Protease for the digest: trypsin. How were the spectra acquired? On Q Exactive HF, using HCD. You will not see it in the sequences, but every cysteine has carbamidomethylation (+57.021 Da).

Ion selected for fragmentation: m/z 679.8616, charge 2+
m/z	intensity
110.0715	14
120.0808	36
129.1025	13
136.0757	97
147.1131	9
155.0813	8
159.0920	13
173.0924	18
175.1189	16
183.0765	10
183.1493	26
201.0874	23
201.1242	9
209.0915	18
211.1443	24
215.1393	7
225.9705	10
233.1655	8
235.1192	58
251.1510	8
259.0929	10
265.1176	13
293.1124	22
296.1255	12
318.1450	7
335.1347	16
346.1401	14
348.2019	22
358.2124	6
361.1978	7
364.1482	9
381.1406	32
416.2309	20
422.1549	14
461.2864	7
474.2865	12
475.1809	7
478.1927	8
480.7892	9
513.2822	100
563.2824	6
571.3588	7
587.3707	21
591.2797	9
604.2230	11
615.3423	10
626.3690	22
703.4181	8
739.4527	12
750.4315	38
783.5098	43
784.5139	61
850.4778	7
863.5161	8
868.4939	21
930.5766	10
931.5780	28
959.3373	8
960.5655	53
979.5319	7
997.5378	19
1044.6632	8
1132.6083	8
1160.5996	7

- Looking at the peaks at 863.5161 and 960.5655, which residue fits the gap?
  The difference is 97.0494, which corresponds to proline (P), residue mass 97.0528.

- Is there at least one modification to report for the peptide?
  Nope.

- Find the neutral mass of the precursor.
  Neutral mass = 2 × (m/z − 1.00728) = 1357.709 Da.

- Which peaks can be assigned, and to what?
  {"imm. Y": 136.0757, "imm. W": 159.0920, "y1": 175.1189, "b2-H2O": 209.0915, "y2": 361.1978, "b4-H2O": 381.1406, "y3": 474.2865, "b5-H2O": 478.1927, "y7^2+": 480.7892, "y4": 587.3707, "b6-H2O": 591.2797, "y10^2+": 615.3423, "y5": 750.4315, "y6": 863.5161, "y7": 960.5655, "y9": 1132.6083}

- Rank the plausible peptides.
  EPGDPLYLLWR - confident